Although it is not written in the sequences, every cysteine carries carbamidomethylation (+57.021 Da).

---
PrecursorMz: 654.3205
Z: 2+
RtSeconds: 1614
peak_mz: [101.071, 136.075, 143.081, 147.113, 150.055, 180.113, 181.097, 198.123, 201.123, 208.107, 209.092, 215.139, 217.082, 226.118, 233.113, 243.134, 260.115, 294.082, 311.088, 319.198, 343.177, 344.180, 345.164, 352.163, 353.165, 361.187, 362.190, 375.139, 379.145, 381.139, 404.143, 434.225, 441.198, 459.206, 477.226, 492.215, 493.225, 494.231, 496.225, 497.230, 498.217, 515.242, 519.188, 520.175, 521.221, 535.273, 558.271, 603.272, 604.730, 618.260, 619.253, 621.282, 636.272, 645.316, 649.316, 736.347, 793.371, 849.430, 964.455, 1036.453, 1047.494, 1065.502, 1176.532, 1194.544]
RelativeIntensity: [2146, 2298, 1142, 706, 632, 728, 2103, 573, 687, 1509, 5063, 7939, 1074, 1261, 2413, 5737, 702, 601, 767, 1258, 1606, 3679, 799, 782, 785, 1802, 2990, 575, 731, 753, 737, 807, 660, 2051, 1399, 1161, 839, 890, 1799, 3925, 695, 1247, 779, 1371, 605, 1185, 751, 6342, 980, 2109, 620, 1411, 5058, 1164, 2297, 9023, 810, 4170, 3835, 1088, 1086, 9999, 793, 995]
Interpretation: LETDLSNTDTAK
Estimated confidence: 0.99
PTMs: none | Formula: C53H90N14O24 | Precursor error: +0.9 ppm | Explained intensity: 47% | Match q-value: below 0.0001 | From protein: MAR-binding filament-like protein 1-1 (KIW84_074473, A0A9D4ZZZ5) | Protein positions: 335-346 | Precursor neutral mass: 1306.626 Da | Order taken from the database: T10-A11
Peaks accounted for: 147.113 [y1], 201.123 [y2-17], 215.139 [a2], 217.082 [internal-TD], 243.134 [b2], 319.198 [y3], 344.180 [b3], 434.225 [y4], 441.198 [b4-18], 459.206 [b4], 535.273 [y5], 645.316 [prec-18^2], 649.316 [y6], 736.347 [y7], 849.430 [y8], 964.455 [y9], 1047.494 [y10-18], 1065.502 [y10], 1176.532 [y11-18], 1194.544 [y11]

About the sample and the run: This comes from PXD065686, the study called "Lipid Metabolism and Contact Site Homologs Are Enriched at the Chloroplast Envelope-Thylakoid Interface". The material is from Lathyrus oleraceus. Recorded for this sample: material: chloroplast membrane fraction; extract: sucrose gradient membrane fraction, in-gel tryptic digest. The peptides come from proteins digested with trypsin. Acquisition instrument: Orbitrap Eclipse.